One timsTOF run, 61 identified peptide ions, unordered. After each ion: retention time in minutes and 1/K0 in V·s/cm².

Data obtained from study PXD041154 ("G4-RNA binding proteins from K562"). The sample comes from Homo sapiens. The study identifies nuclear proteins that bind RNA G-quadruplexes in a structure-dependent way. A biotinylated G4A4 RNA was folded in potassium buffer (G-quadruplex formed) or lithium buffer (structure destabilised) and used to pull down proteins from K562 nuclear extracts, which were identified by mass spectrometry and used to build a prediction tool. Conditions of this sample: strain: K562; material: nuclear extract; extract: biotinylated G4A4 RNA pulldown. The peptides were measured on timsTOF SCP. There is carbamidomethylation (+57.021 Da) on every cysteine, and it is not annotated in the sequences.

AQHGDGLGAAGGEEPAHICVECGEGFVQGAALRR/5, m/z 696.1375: 25.0 min, 1/K0 0.967
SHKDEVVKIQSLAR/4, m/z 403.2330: 14.8 min, 1/K0 0.769
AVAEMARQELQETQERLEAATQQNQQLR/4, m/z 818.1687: 34.0 min, 1/K0 1.020
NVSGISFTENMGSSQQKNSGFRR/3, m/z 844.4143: 20.6 min, 1/K0 0.993
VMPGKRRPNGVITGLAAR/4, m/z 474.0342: 14.2 min, 1/K0 0.795
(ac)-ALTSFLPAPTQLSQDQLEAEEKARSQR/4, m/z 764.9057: 36.6 min, 1/K0 0.968
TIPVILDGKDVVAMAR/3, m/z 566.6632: 31.4 min, 1/K0 0.857
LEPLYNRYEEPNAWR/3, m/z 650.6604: 26.6 min, 1/K0 0.858
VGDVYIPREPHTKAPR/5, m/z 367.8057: 14.2 min, 1/K0 0.710
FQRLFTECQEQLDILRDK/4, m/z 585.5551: 28.7 min, 1/K0 0.828
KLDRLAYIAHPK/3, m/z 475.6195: 14.6 min, 1/K0 0.768
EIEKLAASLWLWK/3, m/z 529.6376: 40.2 min, 1/K0 0.832
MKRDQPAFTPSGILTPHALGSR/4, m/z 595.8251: 23.3 min, 1/K0 0.918
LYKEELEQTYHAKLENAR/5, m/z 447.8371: 18.6 min, 1/K0 0.785
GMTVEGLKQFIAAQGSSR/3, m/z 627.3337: 33.0 min, 1/K0 0.894
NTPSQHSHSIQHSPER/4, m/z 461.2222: 5.6 min, 1/K0 0.733
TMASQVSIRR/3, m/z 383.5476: 13.0 min, 1/K0 0.704
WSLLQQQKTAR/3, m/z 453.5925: 20.5 min, 1/K0 0.767
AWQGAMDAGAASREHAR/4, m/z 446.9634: 14.5 min, 1/K0 0.752
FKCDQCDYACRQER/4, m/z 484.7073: 11.2 min, 1/K0 0.768
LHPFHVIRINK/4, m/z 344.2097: 16.4 min, 1/K0 0.709
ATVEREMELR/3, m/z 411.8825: 15.6 min, 1/K0 0.709
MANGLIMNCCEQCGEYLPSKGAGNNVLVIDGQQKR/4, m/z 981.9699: 27.6 min, 1/K0 1.128
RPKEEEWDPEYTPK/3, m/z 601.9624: 16.8 min, 1/K0 0.856
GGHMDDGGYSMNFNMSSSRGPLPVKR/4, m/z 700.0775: 22.6 min, 1/K0 0.916
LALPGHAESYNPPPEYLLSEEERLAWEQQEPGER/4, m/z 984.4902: 34.0 min, 1/K0 0.957
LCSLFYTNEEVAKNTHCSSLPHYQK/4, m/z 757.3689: 22.9 min, 1/K0 0.977
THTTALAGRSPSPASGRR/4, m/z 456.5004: 7.5 min, 1/K0 0.810
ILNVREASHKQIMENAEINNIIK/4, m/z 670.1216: 24.2 min, 1/K0 0.929
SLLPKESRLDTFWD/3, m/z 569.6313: 32.7 min, 1/K0 0.791
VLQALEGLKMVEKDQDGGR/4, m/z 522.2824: 27.7 min, 1/K0 0.830
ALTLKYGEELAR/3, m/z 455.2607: 22.8 min, 1/K0 0.782
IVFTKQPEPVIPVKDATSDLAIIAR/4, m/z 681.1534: 32.4 min, 1/K0 0.992
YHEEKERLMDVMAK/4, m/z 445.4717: 16.6 min, 1/K0 0.764
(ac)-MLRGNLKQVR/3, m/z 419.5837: 18.1 min, 1/K0 0.763
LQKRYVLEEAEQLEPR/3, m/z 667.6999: 24.1 min, 1/K0 0.918
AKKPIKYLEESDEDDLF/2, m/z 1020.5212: 25.1 min, 1/K0 1.153
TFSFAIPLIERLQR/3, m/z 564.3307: 41.4 min, 1/K0 0.874
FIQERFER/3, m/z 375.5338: 16.3 min, 1/K0 0.690
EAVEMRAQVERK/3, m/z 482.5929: 10.4 min, 1/K0 0.756
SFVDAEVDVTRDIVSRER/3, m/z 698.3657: 31.4 min, 1/K0 0.925
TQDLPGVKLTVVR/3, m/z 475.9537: 23.2 min, 1/K0 0.806
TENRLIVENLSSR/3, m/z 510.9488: 20.5 min, 1/K0 0.777
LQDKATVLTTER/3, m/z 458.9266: 14.3 min, 1/K0 0.779
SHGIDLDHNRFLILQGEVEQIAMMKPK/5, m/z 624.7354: 37.0 min, 1/K0 0.913
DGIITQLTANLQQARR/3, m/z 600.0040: 34.1 min, 1/K0 0.832
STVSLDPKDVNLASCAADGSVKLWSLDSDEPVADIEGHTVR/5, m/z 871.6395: 36.2 min, 1/K0 1.070
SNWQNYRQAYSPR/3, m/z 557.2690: 18.8 min, 1/K0 0.819
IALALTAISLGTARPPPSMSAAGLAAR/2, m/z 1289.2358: 36.4 min, 1/K0 1.436
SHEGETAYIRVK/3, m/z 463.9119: 12.5 min, 1/K0 0.771
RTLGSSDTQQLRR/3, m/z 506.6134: 9.7 min, 1/K0 0.799
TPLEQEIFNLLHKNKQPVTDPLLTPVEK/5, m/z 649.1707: 39.3 min, 1/K0 0.948
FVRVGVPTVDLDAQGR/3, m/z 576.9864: 25.9 min, 1/K0 0.802
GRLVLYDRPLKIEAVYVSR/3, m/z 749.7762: 26.5 min, 1/K0 0.960
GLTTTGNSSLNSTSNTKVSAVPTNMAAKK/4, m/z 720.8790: 17.0 min, 1/K0 0.968
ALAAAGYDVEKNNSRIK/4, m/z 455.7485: 15.1 min, 1/K0 0.755
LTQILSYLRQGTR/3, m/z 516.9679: 28.9 min, 1/K0 0.770
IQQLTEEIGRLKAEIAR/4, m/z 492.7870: 32.1 min, 1/K0 0.780
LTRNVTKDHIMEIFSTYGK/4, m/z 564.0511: 27.7 min, 1/K0 0.868
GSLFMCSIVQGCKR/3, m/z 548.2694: 26.6 min, 1/K0 0.830
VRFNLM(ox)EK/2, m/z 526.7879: 16.4 min, 1/K0 0.864